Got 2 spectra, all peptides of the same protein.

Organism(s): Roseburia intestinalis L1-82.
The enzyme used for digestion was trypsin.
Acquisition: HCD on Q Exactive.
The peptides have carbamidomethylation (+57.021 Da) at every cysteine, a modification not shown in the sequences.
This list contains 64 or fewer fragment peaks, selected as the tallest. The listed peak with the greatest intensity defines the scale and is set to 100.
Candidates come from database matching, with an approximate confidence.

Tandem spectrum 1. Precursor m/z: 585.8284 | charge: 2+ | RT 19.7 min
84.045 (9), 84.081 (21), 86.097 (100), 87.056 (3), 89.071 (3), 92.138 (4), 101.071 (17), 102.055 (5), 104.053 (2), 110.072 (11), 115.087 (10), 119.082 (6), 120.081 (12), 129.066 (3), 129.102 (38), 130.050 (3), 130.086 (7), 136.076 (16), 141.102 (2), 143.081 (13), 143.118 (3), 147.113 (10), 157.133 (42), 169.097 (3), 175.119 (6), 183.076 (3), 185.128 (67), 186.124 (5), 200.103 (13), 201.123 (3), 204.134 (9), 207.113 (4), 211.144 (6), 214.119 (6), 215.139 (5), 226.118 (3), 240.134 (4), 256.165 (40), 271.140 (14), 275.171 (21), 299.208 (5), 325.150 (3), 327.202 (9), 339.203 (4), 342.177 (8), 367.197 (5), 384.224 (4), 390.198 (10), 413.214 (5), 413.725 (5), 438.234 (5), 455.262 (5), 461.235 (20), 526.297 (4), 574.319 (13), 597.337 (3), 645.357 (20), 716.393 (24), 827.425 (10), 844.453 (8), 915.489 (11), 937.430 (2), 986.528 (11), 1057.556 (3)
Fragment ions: y1 +K at 147.11 | y2 +G at 204.13 | y3 +A at 275.17 | y4 +N(deam) at 390.20 | y5 +A at 461.24 | y6 +I at 574.32 | y7 +A at 645.36 | y8 +A at 716.39 | y9 +Q at 844.45 | y10 +A at 915.49 | y11 +A at 986.53 | y12 +A at 1057.56 | b2 +LA at 185.13 | b3 +A at 256.17 | b4 +A at 327.20 | b5 +Q at 455.26 | b6 +A at 526.30 | b7 +A at 597.34 | y1-H2O at 129.10 | y1-NH3 at 130.09 | y2-H2O at 186.12 | y9-NH3 at 827.43 | b5-NH3 at 438.23 | a2 at 157.13 | a4 at 299.21 | internal AA-CO at 115.09 | internal AG at 129.07 | internal AA at 143.08 | internal AQ at 200.10 | internal AAA at 214.12 | internal AAQ at 271.14 | internal AAAQ at 342.18 | internal QAAI at 384.22 | imm(Q-NH3) at 84.05 | imm(K-NH3) at 84.08 | imm(L/I) at 86.10 | imm(Q) at 101.07
Call: LAAAQAAIAN(deam)AGK (99%)

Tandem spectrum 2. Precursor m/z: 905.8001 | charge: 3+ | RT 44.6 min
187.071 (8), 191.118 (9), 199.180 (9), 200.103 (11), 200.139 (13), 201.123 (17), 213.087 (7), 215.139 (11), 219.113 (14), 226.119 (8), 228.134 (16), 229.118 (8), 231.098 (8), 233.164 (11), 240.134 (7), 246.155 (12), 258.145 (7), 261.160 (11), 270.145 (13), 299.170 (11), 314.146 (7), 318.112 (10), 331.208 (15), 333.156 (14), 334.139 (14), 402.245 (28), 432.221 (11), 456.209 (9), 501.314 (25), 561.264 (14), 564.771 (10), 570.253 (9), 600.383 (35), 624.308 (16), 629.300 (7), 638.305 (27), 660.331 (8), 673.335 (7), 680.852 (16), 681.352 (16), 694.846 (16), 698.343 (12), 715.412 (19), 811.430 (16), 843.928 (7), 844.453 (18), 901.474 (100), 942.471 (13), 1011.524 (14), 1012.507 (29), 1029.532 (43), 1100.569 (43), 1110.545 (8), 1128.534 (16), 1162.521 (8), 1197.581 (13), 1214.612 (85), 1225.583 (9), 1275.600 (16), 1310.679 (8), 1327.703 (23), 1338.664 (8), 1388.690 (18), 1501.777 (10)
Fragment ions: y3 +GVR at 331.21 | y4 +A at 402.25 | y5 +V at 501.31 | y6 +V at 600.38 | y7 +D at 715.41 | y8 +E at 844.45 | y9 +G at 901.47 | y10 +Q at 1029.53 | y11 +A at 1100.57 | y12 +N at 1214.61 | y13 +I at 1327.70 | b3 +PAT at 270.15 | b5 +GE at 456.21 | b6 +N at 570.25 | b7 +K at 698.34 | b8 +L at 811.43 | b9 +M at 942.47 | b11 +GE at 1128.53 | b11(2+) at 564.77 | b12 +F at 1275.60 | b12(2+) at 638.31 | b13 +L at 1388.69 | b13(2+) at 694.85 | b14 +I at 1501.78 | b16(2+) +NA at 843.93 | y10-H2O at 1011.52 | y10-NH3 at 1012.51 | y12-NH3 at 1197.58 | y13-NH3 at 1310.68 | b12-H2O(2+) at 629.30 | internal GE at 187.07 | internal AQ at 200.10 | internal IN-CO at 200.14 | internal IN at 228.13 | internal FL-CO at 233.16 | internal FL at 261.16 | internal INA at 299.17 | internal NAQ at 314.15 | internal MGE at 318.11 | internal GEF at 334.14
Call: PATGENKLMGEFLINAQGEDVVAGVR (99%)

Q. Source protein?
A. Pyruvate, phosphate dikinase (ppdK, A0AAQ2UFV3).

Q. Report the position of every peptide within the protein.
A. PATGENKLMGEFLINAQGEDVVAGVR (264-289), LAAAQAAIANAGK (868-880).

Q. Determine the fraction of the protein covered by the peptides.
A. 39 of 880 residues covered (4%).